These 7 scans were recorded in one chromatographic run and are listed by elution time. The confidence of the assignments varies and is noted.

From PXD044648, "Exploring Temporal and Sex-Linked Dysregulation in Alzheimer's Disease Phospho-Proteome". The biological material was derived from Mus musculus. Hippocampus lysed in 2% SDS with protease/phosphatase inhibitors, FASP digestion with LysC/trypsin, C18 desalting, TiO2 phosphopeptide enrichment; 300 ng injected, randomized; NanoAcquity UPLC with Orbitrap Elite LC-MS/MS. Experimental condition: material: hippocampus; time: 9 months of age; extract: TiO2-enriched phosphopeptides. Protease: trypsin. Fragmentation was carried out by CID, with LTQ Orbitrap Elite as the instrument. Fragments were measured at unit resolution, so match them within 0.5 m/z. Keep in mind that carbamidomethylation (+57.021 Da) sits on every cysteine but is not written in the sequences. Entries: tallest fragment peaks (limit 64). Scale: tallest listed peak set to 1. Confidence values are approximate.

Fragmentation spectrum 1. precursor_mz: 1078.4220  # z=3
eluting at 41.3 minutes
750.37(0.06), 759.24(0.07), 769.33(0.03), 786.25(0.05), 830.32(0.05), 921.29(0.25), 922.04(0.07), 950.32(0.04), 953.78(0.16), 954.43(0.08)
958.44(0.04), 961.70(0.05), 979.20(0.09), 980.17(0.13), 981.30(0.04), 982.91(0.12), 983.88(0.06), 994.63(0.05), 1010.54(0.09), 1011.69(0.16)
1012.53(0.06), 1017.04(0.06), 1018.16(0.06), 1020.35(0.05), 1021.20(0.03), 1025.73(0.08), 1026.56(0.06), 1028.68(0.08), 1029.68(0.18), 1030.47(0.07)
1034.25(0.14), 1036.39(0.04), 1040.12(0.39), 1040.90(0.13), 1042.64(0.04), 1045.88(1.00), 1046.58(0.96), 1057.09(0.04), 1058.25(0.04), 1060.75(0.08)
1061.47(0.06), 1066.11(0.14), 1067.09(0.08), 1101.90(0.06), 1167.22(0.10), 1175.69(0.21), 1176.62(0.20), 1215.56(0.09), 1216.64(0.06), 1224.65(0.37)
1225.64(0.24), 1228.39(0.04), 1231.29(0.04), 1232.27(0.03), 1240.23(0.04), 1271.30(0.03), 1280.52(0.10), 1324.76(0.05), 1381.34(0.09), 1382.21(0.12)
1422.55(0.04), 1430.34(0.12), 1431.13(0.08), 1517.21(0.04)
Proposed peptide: AESSPNAEPSDEGNSREHS(+79.97)AGSCTNFQCK (about even, 45%); or AESSPNAEPSDEGNS(+79.97)REHSAGSCTNFQCK (less likely, 25%); or AESSPNAEPSDEGNSREHSAGS(+79.97)CTNFQCK (less likely, 10%); or AESSPNAEPSDEGNSREHSAGSCT(+79.97)NFQCK (less likely, 5%)
The site of the modification is ambiguous.
Organism: Mus musculus
Fragment matches, taking the likeliest candidate: b8-NH3+ 769.33 | b8+ 786.25 | y25+++ 953.78 | y17++ 1010.54 | prec-H3PO4+++ 1045.88 | b21-H3PO4++ 1046.58 | y18-H2O++ 1066.11 | y21-H3PO4++ or y20++ 1175.69 | y21-H2O++ 1215.56 | y21++ 1224.65 | y22-H3PO4++ 1240.23 | y23++ 1324.76 | y25-H3PO4++ or y24++ 1381.34 | y25++ 1430.34 | y27++ 1517.21

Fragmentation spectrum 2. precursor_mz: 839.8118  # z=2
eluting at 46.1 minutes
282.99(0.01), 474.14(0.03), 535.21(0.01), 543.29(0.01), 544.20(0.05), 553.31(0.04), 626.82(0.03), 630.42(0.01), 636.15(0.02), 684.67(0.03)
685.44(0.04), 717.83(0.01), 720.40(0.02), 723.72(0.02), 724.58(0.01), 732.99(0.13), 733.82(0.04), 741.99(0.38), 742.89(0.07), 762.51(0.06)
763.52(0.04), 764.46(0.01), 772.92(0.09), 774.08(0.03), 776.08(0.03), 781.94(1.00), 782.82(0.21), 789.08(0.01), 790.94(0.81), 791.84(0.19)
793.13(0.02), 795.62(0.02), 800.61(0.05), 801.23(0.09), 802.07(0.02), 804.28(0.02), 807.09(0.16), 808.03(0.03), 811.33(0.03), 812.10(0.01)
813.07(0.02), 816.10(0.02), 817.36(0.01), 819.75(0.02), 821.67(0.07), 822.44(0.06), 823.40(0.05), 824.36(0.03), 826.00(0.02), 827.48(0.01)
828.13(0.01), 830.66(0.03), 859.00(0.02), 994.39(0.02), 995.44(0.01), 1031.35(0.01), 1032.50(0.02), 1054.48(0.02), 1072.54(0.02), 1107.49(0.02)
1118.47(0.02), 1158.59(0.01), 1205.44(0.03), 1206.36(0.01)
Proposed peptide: FYYSSGSS(+79.97)S(+79.97)PTHAK (about even, 40%); or FYYSSGS(+79.97)SS(+79.97)PTHAK (about even, 40%); or FYYSS(+79.97)GSSS(+79.97)PTHAK (less likely, 10%)
The site of the modification is ambiguous.
Organism: Mus musculus
Fragment matches, taking the likeliest candidate: b3+ 474.14 | b4-NH3+ 544.20 | y5+ 553.31 | y12++ 684.67 | prec-H3PO4++ 790.94 | y11-H3PO4+ 1107.49

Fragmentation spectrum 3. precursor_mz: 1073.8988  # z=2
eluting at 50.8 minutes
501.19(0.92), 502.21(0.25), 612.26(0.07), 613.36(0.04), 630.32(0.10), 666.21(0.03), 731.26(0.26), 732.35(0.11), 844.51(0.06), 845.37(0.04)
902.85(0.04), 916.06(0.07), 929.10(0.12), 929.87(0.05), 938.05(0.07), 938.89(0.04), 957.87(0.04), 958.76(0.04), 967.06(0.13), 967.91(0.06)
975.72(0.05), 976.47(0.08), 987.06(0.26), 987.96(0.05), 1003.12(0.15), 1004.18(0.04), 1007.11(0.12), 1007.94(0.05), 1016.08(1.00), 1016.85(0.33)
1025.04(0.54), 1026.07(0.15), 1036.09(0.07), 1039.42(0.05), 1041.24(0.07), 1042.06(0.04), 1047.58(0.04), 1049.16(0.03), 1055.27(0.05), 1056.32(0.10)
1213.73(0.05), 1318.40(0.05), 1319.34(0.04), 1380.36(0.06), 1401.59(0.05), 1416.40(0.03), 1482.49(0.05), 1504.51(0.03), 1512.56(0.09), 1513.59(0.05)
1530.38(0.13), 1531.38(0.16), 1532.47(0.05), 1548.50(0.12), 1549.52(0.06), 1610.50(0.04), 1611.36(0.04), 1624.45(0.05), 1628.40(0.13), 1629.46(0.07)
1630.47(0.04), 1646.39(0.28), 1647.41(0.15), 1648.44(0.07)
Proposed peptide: SSPAYCTS(+79.97)SS(+79.97)DITEPEQK (less likely, 30%); or SSPAYCTS(+79.97)S(+79.97)SDITEPEQK (less likely, 20%); or SSPAYCTSS(+79.97)S(+79.97)DITEPEQK (less likely, 10%); or SSPAY(+79.97)CTSSS(+79.97)DITEPEQK (less likely, 5%)
The site of the modification is ambiguous.
Fragment matches, taking the likeliest candidate: y4+ 501.19 | y4+ isotope 502.21 | y5-H2O+ 612.26 | y5+ 630.32 | b6+ 666.21 | y6+ 731.26 | y6+ isotope 732.35 | y7+ 844.51 | y7+ isotope 845.37 | y14++ 902.85 | y16++ 987.06 | b9-H2O+ 1003.12 | b9-H2O+ isotope 1004.18 | prec-H3PO4++ 1025.04 | b12-H3PO4+ 1318.40 | b12-H3PO4+ isotope 1319.34 | y11+ 1380.36 | b12+ 1416.40 | b14-H3PO4+ 1548.50 | b14-H3PO4+ isotope 1549.52 | y13-NH3+ 1624.45 | b14-H2O+ 1628.40 | b14-H2O+ isotope 1629.46 | b14+ 1646.39 | b14+ isotope 1647.41

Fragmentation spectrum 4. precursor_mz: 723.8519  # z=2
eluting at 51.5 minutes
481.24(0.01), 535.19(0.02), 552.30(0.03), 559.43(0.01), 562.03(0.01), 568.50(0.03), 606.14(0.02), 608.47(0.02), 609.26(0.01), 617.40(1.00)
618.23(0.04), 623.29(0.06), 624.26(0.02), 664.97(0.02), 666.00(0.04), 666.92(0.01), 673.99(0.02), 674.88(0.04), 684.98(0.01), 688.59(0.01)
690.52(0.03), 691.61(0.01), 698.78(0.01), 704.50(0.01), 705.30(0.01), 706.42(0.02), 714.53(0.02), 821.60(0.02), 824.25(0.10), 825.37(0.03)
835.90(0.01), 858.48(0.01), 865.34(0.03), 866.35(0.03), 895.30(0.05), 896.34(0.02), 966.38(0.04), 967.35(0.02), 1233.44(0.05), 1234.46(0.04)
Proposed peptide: NVPGLAAPSS(+79.97)PTQK (more likely than not, 70%); or NVPGLAAPS(+79.97)SPTQK (less likely, 15%)
The site of the modification is ambiguous.
Organism: Mus musculus
Fragment matches, taking the likeliest candidate: b6+ 552.30 | y12++ 617.40 | b7+ 623.29 | b7+ isotope 624.26 | y7+ 824.25 | y7+ isotope 825.37 | y8+ 895.30 | y8+ isotope 896.34 | y9+ 966.38 | y9+ isotope 967.35 | y12+ 1233.44 | y12+ isotope 1234.46

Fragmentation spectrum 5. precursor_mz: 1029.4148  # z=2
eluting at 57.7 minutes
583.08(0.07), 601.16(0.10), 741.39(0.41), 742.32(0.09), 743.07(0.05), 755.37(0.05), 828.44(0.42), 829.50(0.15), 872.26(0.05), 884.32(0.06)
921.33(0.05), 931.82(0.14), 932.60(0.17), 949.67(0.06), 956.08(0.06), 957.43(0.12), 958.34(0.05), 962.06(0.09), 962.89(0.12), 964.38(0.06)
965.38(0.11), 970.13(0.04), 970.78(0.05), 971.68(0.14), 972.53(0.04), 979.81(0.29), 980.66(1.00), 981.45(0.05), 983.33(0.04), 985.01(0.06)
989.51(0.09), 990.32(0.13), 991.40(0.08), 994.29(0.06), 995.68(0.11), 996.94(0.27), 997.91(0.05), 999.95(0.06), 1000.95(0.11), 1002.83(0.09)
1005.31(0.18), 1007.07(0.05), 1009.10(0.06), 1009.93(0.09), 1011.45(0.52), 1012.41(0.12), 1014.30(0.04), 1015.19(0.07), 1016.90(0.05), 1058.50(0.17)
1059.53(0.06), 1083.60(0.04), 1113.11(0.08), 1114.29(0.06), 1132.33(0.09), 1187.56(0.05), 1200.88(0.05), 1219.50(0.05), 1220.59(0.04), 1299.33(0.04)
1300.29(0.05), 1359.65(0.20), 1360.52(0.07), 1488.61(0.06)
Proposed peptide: ESDS(+79.97)AEGDETESPEQLVR (more likely than not, 80%); or ES(+79.97)DSAEGDETESPEQLVR (less likely, 15%)
The site of the modification is ambiguous.
Fragment matches, taking the likeliest candidate: b6-H3PO4+ 601.16 | y6+ 741.39 | y6+ isotope 742.32 | y7+ 828.44 | y7+ isotope 829.50 | y16++ 921.33 | y8+ 957.43 | y8+ isotope 958.34 | y17++ 965.38 | prec-H3PO4++ 980.66 | y9+ 1058.50 | y9+ isotope 1059.53 | b11-H3PO4+ 1132.33 | y10+ 1187.56 | b12-H3PO4+ 1219.50 | b12-H3PO4+ isotope 1220.59 | b12-H2O+ 1299.33 | y12+ 1359.65 | y12+ isotope 1360.52 | y13+ 1488.61

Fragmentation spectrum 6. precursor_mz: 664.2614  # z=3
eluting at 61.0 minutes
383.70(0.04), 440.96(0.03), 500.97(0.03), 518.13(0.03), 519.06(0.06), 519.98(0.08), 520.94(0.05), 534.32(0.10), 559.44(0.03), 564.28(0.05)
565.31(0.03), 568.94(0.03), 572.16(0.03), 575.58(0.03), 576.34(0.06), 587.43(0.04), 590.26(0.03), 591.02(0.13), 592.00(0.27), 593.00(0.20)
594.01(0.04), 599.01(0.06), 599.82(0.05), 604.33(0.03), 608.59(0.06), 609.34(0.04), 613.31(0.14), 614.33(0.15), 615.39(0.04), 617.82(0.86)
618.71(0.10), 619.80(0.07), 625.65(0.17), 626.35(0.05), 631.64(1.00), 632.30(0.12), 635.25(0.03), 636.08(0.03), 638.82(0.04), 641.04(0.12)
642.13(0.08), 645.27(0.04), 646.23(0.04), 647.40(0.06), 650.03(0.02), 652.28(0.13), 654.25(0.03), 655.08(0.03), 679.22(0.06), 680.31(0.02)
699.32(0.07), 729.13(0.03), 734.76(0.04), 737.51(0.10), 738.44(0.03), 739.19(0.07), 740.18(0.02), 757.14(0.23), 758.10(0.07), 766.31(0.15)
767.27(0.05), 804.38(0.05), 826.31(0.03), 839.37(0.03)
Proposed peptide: ESS(+79.97)PLYS(+79.97)PGFSDSTSAAK (more likely than not, 70%); or ES(+79.97)SPLYS(+79.97)PGFSDSTSAAK (less likely, 20%)
The site of the modification is ambiguous.
Organism: Mus musculus
Fragment matches, taking the likeliest candidate: y11++ 534.32 | b10++ 613.31 | y12++ 617.82 | prec-H3PO4+++ 631.64 | b6+ 757.14 | b6+ isotope 758.10 | y8+ 766.31 | y8+ isotope 767.27 | b7-H3PO4+ 826.31

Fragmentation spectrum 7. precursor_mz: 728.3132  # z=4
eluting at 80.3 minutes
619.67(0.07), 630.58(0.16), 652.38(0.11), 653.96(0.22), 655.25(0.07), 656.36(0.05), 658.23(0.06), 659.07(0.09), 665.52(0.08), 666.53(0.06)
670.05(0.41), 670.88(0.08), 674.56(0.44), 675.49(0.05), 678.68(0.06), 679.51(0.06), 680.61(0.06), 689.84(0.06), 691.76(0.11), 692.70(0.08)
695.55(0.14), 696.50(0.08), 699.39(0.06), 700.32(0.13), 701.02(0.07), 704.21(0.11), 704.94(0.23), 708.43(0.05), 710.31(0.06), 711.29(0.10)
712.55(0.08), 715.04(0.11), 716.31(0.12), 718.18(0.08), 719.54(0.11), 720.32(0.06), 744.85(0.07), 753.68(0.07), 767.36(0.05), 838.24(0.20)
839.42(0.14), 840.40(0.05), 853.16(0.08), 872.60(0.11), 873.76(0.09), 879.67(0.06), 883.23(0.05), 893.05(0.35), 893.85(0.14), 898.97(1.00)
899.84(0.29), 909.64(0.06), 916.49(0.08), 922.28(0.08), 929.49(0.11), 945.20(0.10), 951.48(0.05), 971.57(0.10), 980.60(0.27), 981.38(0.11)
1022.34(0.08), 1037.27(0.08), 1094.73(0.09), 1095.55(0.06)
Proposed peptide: SEPSSPDHGSS(+79.97)AIEQDLAALDAEM(+15.99)TQK (about even, 50%); or SEPSS(+79.97)PDHGSSAIEQDLAALDAEM(+15.99)TQK (less likely, 15%); or SEPSSPDHGS(+79.97)SAIEQDLAALDAEM(+15.99)TQK (less likely, 10%); or S(+79.97)EPSSPDHGSSAIEQDLAALDAEM(+15.99)TQK (less likely, 10%)
The site of the modification is ambiguous.
Fragment matches, taking the likeliest candidate: y5+ 652.38 | b7+ 700.32 | prec-H3PO4++++ 704.21 | y7+ 838.24 | y7+ isotope 839.42 | y25+++ 898.97 | b18++ 945.20 | y8+ 951.48 | b19-H2O++ 971.57 | b19++ 980.60 | y9+ 1022.34 | b21++ 1094.73